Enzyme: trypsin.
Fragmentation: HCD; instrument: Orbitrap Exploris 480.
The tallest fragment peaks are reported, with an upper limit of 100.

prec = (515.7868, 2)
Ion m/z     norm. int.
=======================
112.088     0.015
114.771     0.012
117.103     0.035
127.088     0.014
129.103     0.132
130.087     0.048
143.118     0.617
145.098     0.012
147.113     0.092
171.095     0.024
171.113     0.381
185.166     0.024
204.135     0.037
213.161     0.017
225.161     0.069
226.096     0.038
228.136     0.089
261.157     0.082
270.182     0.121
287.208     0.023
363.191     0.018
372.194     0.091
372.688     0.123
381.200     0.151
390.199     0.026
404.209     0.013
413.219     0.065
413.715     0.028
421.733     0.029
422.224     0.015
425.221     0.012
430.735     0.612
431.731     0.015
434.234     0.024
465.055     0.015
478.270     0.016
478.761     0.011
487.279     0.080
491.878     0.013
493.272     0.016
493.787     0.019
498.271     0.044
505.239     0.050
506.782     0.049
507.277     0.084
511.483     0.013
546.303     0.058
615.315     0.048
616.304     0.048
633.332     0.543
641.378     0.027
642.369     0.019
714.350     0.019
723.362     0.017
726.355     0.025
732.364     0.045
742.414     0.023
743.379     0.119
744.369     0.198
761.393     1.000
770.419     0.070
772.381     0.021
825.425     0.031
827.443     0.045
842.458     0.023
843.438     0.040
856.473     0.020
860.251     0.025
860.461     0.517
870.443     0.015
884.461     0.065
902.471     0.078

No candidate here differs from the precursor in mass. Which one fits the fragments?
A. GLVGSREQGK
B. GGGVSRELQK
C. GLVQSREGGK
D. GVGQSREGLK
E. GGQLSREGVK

Candidate C. Counting the matched b and y ions gives 11 for A, 3 for B, 17 for C, 4 for D and 3 for E.

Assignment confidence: confident
What each peak is: 761.393 is y7, 143.118 is a2, 430.735 is y8++, 633.332 is y6, 860.461 is y8, 171.113 is b2, 744.369 is y7-NH3, 381.200 is y7++, 129.103 is y1-H2O, 372.688 is y7-NH3++, 270.182 is b3, 743.379 is y7-H2O, 147.113 is y1, 228.136 is internal VQ, 507.277 is p-NH3++, 261.157 is y3, 487.279 is y9++, 770.419 is b7, 884.461 is b9, 546.303 is y5, 506.782 is p-H2O++, 130.087 is y1-NH3, 616.304 is y6-NH3, 827.443 is b8, 843.438 is y8-NH3, 204.135 is y2, 421.733 is y8-H2O++, 641.378 is b6, 390.199 is y4, 185.166 is internal LV-CO, 842.458 is y8-H2O, 856.473 is a9, 213.161 is internal LV, 478.270 is y9-H2O++, 422.224 is y8-NH3++, 112.088 is imm R-NH3, 478.761 is y9-NH3++